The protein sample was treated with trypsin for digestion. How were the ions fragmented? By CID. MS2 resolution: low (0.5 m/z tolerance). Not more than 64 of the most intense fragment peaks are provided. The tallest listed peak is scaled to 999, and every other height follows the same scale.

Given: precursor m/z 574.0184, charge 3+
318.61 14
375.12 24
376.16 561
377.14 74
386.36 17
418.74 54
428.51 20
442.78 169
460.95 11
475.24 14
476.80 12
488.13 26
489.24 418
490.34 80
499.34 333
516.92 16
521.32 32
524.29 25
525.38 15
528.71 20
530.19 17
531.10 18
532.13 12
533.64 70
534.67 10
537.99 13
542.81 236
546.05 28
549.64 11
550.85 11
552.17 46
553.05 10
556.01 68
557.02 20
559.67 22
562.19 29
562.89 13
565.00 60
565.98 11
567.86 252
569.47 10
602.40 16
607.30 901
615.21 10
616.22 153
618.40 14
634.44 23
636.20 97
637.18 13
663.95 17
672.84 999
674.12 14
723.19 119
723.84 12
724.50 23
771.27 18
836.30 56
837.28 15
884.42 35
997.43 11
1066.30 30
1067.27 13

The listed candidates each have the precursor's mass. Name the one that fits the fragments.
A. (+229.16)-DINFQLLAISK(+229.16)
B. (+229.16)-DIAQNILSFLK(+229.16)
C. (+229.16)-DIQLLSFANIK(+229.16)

Candidate B. Matches (b and y ions) = 1 for A, 12 for B and 4 for C.

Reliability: very strong
What each peak is: {"376.16": "y1", "418.74": "y5(2+)", "442.78": "b6(2+)", "489.24": "y2", "499.34": "b7(2+)", "533.64": "b8-H2O(2+)", "542.81": "b8(2+)", "567.86": "precursor-H2O(3+)", "607.30": "b9-H2O(2+)", "616.22": "b9(2+)", "636.20": "y3", "637.18": "y3+i", "672.84": "b10(2+)", "723.19": "y4", "836.30": "y5", "837.28": "y5+i", "884.42": "b6"}